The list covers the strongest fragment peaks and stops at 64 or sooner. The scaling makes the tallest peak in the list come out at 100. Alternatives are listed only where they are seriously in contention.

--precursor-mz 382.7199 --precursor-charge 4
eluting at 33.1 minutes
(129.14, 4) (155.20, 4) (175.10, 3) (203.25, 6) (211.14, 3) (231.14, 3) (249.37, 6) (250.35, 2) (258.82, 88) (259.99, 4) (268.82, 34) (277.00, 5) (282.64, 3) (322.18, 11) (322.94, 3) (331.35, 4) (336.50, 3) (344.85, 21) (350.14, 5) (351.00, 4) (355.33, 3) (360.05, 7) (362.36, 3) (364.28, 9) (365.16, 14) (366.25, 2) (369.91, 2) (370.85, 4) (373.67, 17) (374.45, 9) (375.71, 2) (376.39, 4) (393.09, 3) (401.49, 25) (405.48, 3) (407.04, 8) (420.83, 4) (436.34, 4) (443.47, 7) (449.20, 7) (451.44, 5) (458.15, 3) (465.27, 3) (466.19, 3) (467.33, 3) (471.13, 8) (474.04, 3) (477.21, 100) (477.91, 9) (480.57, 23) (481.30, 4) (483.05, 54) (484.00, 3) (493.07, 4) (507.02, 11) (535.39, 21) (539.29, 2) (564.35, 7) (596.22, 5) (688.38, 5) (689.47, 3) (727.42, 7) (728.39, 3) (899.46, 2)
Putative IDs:
  VTHLIYIGDGKSPK: confident, 99%
Mass error: +3.1 ppm
Share of listed intensity explained: 58%
Neutral mass: 1526.850 Da
Order not fixed by the main ion series: T2-L4, G8-D9, S12-K14
Peak assignments: 258.82: y(5)++, 322.18: y(9)+++, 331.35: y(3), 344.85: y(7)++, 364.28: b(6)++, 401.49: y(8)++, 420.83: b(7)++, 477.21: y(13)+++, 483.05: y(9)++, 507.02: b(9)++, 535.39: b(10)++, 539.29: y(10)++, 564.35: b(5), 688.38: y(7), 689.47: y(7) M+1, 727.42: b(6), 728.39: b(6) M+1

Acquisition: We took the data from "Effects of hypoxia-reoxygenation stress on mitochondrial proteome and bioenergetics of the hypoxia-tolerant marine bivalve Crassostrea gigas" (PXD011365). Biological source: Magallana gigas. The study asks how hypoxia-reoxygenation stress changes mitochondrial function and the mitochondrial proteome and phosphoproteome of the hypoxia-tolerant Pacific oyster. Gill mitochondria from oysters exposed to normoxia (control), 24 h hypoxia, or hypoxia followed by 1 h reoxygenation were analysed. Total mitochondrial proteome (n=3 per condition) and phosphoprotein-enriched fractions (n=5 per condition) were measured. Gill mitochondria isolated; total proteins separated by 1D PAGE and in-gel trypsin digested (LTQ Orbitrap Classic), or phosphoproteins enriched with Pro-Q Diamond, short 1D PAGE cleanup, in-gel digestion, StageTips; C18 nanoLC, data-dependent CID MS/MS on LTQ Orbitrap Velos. Cleaved with trypsin. Peptides were fragmented with CID. Fragment tolerance: 0.5 m/z.